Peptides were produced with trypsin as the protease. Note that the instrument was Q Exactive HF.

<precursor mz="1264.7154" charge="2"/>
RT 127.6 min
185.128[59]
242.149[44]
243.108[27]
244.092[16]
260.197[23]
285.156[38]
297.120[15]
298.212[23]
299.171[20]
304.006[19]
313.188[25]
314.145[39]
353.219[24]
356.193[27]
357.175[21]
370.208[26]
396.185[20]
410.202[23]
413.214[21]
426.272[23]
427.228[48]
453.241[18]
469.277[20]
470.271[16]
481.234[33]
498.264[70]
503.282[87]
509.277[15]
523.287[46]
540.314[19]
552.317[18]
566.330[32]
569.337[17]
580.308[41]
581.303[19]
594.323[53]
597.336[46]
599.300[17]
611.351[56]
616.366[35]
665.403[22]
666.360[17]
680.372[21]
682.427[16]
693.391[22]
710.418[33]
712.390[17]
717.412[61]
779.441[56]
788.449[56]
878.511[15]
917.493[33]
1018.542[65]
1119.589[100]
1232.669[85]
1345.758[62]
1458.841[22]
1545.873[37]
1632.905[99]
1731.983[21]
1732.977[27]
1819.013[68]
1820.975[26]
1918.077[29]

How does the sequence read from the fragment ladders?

The precursor has m/z 1264.7154 and charge 2+, which gives a neutral mass of 2527.416 Da.

Take water plus a proton (19.018) as the start and read the y series from the C-terminus:
y2 260.197: +241.179 = a gap that could be K + L/I
y4 503.282: +243.085 = a gap that could be D + Q, or E + N, or G + W
y5 616.366: +113.084 = L/I
y6 717.412: +101.046 = T
y7 788.449: +71.037 = A
y8 917.493: +129.044 = E
y9 1018.542: +101.049 = T
y10 1119.589: +101.047 = T
y11 1232.669: +113.080 = L/I
y12 1345.758: +113.089 = L/I
y13 1458.841: +113.083 = L/I
y14 1545.873: +87.032 = S
y15 1632.905: +87.032 = S
y16 1731.983: +99.078 = V
y17 1819.013: +87.030 = S
y18 1918.077: +99.064 = V
Delta (MH+ - last y): 610.35 = a stretch of undetermined residues

b ladder (N-terminus first), start = proton (1.007):
b2 185.128: +184.121 = a gap that could be A + L/I
b3 298.212: +113.084 = L/I
b4 426.272: +128.060 = Q
b5 540.314: +114.042 = N
b6 611.351: +71.037 = A
b7 710.418: +99.067 = V

Combined: <184.121>LQNAVSVSSLLLTTEATL<243.085><241.179>. These steps give only the mass of each gap. Mass does not tell L from I, so L stands for either.

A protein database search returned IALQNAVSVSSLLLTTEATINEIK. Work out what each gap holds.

IA accounts for the 184.121 gap (calc. 184.121).
NE accounts for the 243.085 gap (calc. 243.086).
IK accounts for the 241.179 gap (calc. 241.179).
The whole peptide comes to 2527.411 Da, against 2527.416 measured.

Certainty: very high, 99%
Peak labels: b2 185.128; LQ internal 242.149; QN internal 243.108; NE internal 244.092; y2 260.197; NAV internal 285.156; b3 298.212; ALQ internal 313.188; QNA internal 314.145; LQN internal 356.193; INE internal 357.175; QNAV internal 413.214; b4 426.272; ALQN internal 427.228; y4 503.282; b5-NH3 523.287; b5 540.314; b6-NH3 594.323; b6 611.351; y5 616.366; a7 682.427; b7-NH3 693.391; b7 710.418; y6 717.412; b8-H2O 779.441; y7 788.449; b9-H2O 878.511; y8 917.493; y9 1018.542; y10 1119.589; y11 1232.669; y12 1345.758; y13 1458.841; y14 1545.873; y15 1632.905; y16 1731.983; y16 M+1 1732.977; y17 1819.013; y18 1918.077